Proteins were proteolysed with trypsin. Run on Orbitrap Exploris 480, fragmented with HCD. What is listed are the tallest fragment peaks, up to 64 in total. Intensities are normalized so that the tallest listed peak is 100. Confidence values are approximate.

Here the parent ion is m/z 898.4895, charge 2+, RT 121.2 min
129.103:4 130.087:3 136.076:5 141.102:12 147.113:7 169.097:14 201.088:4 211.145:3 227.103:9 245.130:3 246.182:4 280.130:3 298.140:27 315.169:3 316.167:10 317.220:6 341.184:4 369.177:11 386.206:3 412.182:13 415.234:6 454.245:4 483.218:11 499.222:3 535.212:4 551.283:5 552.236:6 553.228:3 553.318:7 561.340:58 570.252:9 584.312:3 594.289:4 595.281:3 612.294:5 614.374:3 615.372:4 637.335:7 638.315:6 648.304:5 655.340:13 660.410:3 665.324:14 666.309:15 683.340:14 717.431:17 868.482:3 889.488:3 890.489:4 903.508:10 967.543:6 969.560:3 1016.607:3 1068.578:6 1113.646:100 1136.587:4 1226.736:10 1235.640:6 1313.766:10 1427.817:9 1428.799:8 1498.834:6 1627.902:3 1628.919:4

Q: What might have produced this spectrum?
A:
1. APEANSLPLWGVPFAVK | confident

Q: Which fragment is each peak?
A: 1113.646 -> y10, 561.340 -> y5, 298.140 -> b3, 717.431 -> y7, 666.309 -> b7-NH3, 683.340 -> b7, 169.097 -> b2, 665.324 -> b7-H2O, 412.182 -> internal PEAN, 655.340 -> a7, 141.102 -> a2, 369.177 -> b4, 483.218 -> b5, 1313.766 -> y12, 903.508 -> y8, 1226.736 -> y11, 316.167 -> internal PFA, 1427.817 -> y13, 570.252 -> b6, 227.103 -> internal PE, 147.113 -> y1, 1235.640 -> b12, 1498.834 -> y14, 552.236 -> b6-H2O, 415.234 -> internal VPFA, 317.220 -> y3, 454.245 -> internal PLWG, 246.182 -> y2, 129.103 -> y1-H2O, 1136.587 -> b11, 201.088 -> internal EA, 341.184 -> a4, 1628.919 -> y15 13C, 1016.607 -> y9, 889.488 -> prec-H2O++, 553.228 -> b6-NH3, 1627.902 -> y15, 386.206 -> internal ANSL, 211.145 -> internal LP, 315.169 -> internal NSL, 660.410 -> y6, 130.087 -> y1-NH3, 280.130 -> b3-H2O, 245.130 -> internal PF

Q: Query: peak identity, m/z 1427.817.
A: The signal at m/z 1427.817 corresponds to y13, namely the last 13 residues (NSLPLWGVPFAVK), charge 1+.